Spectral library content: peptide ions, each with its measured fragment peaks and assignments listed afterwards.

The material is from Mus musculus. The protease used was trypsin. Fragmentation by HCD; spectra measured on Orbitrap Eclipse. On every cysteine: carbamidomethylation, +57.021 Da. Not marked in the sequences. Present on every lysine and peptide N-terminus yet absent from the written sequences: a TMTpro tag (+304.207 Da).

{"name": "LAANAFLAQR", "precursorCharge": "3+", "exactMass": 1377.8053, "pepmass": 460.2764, "mz_array": [110.071, 116.071, 120.081, 141.066, 157.133, 158.092, 175.119, 181.602, 183.076, 186.087, 191.118, 200.103, 212.103, 219.113, 230.170, 233.165, 233.180, 261.159, 265.155, 268.140, 269.124, 286.151, 303.177, 305.214, 333.155, 337.711, 339.177, 340.162, 357.188, 359.171, 362.236, 373.230, 374.215, 390.304, 418.299, 451.320, 452.283, 470.273, 487.299, 489.336, 529.308, 532.377, 534.321, 560.373, 564.404, 577.326, 588.331, 604.362, 626.358, 634.367, 646.421, 662.416, 674.416, 690.410, 705.404, 717.456, 745.453, 816.443, 819.449, 820.450, 847.500, 848.503, 876.496, 893.524], "intensity_array": [2.58, 3.21, 64.65, 3.78, 3.72, 9.05, 29.35, 29.74, 3.38, 10.98, 6.10, 6.71, 8.46, 3.08, 3.53, 6.98, 2.85, 3.45, 3.88, 3.74, 5.75, 9.94, 11.38, 11.18, 3.31, 4.02, 3.79, 6.70, 7.16, 3.41, 3.85, 4.10, 70.61, 13.31, 58.20, 18.27, 2.90, 6.07, 81.54, 100.00, 3.00, 5.76, 4.43, 65.72, 3.12, 3.44, 8.98, 2.88, 3.26, 44.95, 7.40, 2.66, 61.62, 2.89, 15.53, 5.00, 30.88, 3.28, 3.15, 7.10, 3.61, 3.81, 5.07, 2.89], "ann": ["", "", "immonium F", "", "", "y1-NH3", "y1", "", "", "int(AN)", "int(AF-CO)", "int(AQ)", "", "int(AF)", "", "int(FL-CO)", "", "int(FL)", "", "", "", "y2-NH3", "y2", "intact tag", "int(NAF)", "", "", "", "y3-NH3", "", "", "", "y3", "a1", "b1", "", "", "y4-NH3", "y4", "b2", "", "a3", "", "b3", "", "", "", "", "", "y5", "a4", "", "b4", "", "y6", "a5", "b5", "", "y7", "", "", "", "", ""]}
Match probability: 99%

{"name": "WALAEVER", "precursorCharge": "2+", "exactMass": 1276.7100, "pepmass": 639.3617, "mz_array": [148.723, 148.728, 148.737, 148.742, 148.746, 148.751, 148.755, 148.760, 148.765, 148.770, 148.775, 148.780, 148.784, 148.789, 148.794, 158.093, 175.119, 181.603, 230.170, 233.181, 244.108, 269.125, 287.135, 305.214, 315.144, 331.544, 338.210, 403.230, 451.320, 453.236, 463.300, 489.460, 491.294, 508.340, 562.330, 603.309, 607.377, 665.276, 675.414, 688.117, 705.373, 716.394, 736.837, 746.451, 787.431, 791.429, 837.064, 875.493, 973.513, 974.563, 1048.554, 1065.905, 1089.978, 1099.551, 1102.576, 1103.607, 1103.963, 1104.575, 1105.575, 1116.581, 1117.579, 1120.589, 1122.597, 1146.577], "intensity_array": [5.56, 6.61, 5.32, 9.11, 10.33, 13.60, 13.68, 28.08, 39.75, 23.48, 11.61, 15.17, 8.61, 7.26, 6.84, 7.50, 39.63, 53.06, 6.47, 6.36, 5.54, 7.50, 7.73, 13.58, 8.98, 5.42, 6.31, 24.89, 14.70, 5.47, 7.32, 5.39, 17.21, 5.25, 22.80, 7.41, 9.86, 5.38, 15.12, 5.61, 7.48, 8.30, 5.48, 18.52, 22.37, 7.79, 5.29, 31.21, 9.01, 7.48, 9.05, 5.82, 10.46, 9.82, 7.68, 7.82, 7.75, 8.70, 14.99, 49.97, 90.13, 63.28, 100.00, 7.00], "ann": ["", "", "", "", "", "", "", "", "", "", "", "", "", "", "", "y1-NH3", "y1", "", "", "", "", "", "y2-NH3", "intact tag", "", "", "", "y3", "", "", "a1", "", "b1", "", "b2", "y5", "", "", "b3", "", "", "y6", "", "b4", "y7", "", "", "b5", "", "b6", "", "", "", "", "", "b7", "", "", "", "", "", "", "", ""]}
Match probability: 99%

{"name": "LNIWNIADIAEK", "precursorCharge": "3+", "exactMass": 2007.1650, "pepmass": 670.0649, "mz_array": [110.072, 120.081, 136.076, 142.087, 157.134, 159.092, 181.600, 181.606, 183.113, 185.129, 187.087, 200.140, 201.123, 228.135, 230.171, 233.181, 254.150, 266.675, 284.104, 297.192, 300.156, 301.130, 305.215, 325.187, 352.165, 388.289, 390.304, 393.747, 397.263, 404.283, 416.257, 418.299, 419.191, 428.772, 451.320, 473.278, 504.346, 529.822, 532.342, 562.352, 580.363, 580.395, 614.845, 617.432, 644.425, 645.426, 645.468, 651.401, 702.449, 764.484, 803.508, 816.492, 831.505, 879.512, 917.553, 919.000, 945.548, 950.548, 1019.505, 1058.632, 1228.677, 1244.698, 1245.698, 1695.043], "intensity_array": [1.95, 4.87, 5.58, 2.49, 2.13, 53.61, 19.45, 2.93, 3.96, 2.25, 6.67, 10.81, 7.23, 7.79, 7.79, 2.40, 4.57, 2.93, 14.23, 2.65, 6.82, 10.89, 12.61, 3.61, 2.02, 2.94, 6.15, 2.26, 1.98, 1.94, 6.61, 20.67, 1.92, 2.39, 30.88, 5.52, 1.92, 4.90, 65.48, 5.16, 30.49, 2.90, 2.01, 15.87, 2.99, 100.00, 3.44, 37.26, 3.12, 8.48, 4.69, 9.80, 18.63, 9.66, 3.01, 2.18, 31.30, 4.41, 2.40, 3.23, 2.44, 3.47, 6.49, 2.15], "ann": ["", "", "", "", "int(IA-CO)", "immonium W", "", "", "", "int(IA)", "", "int(NI-CO)", "", "int(NI)", "", "", "", "", "", "", "int(IAD)", "int(WN)", "intact tag", "", "", "", "a1", "", "", "", "", "b1", "", "", "y1", "", "a2", "", "b2", "y2-H2O", "y2", "", "", "a3", "", "b3", "", "y3", "", "y4", "a4", "", "b4", "y5", "a5", "", "b5", "y6", "", "b6", "", "b8", "", ""]}
Match probability: 99%